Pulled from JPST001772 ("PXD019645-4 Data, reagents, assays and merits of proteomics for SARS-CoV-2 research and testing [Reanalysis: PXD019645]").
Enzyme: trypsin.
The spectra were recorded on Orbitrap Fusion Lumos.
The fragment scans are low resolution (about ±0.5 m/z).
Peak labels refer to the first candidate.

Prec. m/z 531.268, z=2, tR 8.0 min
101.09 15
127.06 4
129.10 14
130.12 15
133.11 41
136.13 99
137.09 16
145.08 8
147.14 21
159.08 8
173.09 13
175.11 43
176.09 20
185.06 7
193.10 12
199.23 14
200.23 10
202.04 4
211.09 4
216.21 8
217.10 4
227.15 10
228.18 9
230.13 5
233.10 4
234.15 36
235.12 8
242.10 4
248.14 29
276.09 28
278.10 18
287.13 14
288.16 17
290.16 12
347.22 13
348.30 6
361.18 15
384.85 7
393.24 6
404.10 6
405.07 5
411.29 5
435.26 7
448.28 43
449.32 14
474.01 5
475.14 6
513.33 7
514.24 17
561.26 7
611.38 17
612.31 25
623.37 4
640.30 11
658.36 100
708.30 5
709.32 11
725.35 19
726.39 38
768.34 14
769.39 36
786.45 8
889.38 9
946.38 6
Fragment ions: 129.10 (y1-H2O), 130.12 (y1-NH3), 147.14 (y1), 230.13 (y2-H2O), 248.14 (y2), 276.09 (b2), 361.18 (y3), 404.10 (b3), 448.28 (y4), 449.32 (y4 isotope), 561.26 (y5), 658.36 (y6), 786.45 (y7), 946.38 (y8)
Putative peptide: DC[Carbamidomethyl]QPLSLTK
Match probability: 99%
Precursor neutral mass: 1060.521 Da
Residues the ladder does not order: none